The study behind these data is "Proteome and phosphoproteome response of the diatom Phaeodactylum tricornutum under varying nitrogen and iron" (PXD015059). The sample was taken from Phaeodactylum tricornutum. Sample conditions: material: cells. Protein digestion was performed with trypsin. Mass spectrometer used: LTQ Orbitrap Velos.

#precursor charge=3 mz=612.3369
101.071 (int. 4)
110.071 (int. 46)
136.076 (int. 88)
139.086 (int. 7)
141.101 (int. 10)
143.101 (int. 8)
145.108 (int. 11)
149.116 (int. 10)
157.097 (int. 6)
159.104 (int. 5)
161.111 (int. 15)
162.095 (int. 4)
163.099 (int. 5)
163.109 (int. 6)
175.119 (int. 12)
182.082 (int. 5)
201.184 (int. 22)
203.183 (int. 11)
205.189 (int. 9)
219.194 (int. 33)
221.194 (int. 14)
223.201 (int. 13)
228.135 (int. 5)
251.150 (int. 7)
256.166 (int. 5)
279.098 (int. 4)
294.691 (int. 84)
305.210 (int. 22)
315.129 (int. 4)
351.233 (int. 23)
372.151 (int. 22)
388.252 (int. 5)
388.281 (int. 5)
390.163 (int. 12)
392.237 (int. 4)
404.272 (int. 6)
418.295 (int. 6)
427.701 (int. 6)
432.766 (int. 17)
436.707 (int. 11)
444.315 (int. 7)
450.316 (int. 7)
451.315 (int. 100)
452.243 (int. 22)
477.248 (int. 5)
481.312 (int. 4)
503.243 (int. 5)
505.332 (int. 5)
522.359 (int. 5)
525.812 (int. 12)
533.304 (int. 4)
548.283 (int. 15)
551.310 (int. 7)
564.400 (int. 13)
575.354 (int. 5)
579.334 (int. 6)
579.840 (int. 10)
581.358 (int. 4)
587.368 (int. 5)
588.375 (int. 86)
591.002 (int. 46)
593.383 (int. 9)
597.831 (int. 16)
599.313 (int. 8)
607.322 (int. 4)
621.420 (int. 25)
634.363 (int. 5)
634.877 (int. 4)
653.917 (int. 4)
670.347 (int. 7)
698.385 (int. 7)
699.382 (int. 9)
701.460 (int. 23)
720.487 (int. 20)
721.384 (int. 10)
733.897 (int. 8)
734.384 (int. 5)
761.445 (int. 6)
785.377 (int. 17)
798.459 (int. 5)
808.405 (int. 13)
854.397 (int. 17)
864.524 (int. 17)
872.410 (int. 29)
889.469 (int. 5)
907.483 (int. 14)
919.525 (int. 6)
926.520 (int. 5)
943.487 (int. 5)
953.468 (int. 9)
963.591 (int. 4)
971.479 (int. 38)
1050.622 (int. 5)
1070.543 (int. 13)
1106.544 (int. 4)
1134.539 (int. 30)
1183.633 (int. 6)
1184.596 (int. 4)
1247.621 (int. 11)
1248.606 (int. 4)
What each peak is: 451.315 (y(1)); 136.076 (immonium Y); 588.375 (y(2)); 294.691 (y(2)^2+); 110.071 (immonium H); 591.002 (parent-CH4SO^3+); 971.479 (b(6)); 1134.539 (b(7)); 872.410 (b(5)); 351.233 (y(3)^2+); 701.460 (y(3)); 305.210 (whole tag); 452.243 (b(1)); 854.397 (b(5)-H2O); 864.524 (y(4)); 432.766 (y(4)^2+); 785.377 (b(4)); 907.483 (b(6)-CH4SO); 1070.543 (b(7)-CH4SO); 525.812 (y(6)^2+); 1247.621 (b(8)); 721.384 (b(4)-CH4SO); 953.468 (b(6)-H2O); 599.313 (b(2)); 251.150 (int LH); 670.347 (b(3)); 1183.633 (b(8)-CH4SO); 1050.622 (y(6)); 943.487 (a(6)); 963.591 (y(5)); 1106.544 (a(7))
Top candidate: [+304.2054]-M[+15.9949]FADSVYLHK[+304.2054] (99%)
Modified residues: an iTRAQ 8-plex tag on the N-terminus, oxidation on M1 and an iTRAQ 8-plex tag on K10 | Precursor error: -1.1 ppm | Explained intensity: 59% | Bond coverage: 9 of 9 | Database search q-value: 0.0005 | Taxon: Phaeodactylum tricornutum | Precursor neutral mass: 1833.989 Da | Order not fixed by the main ion series: none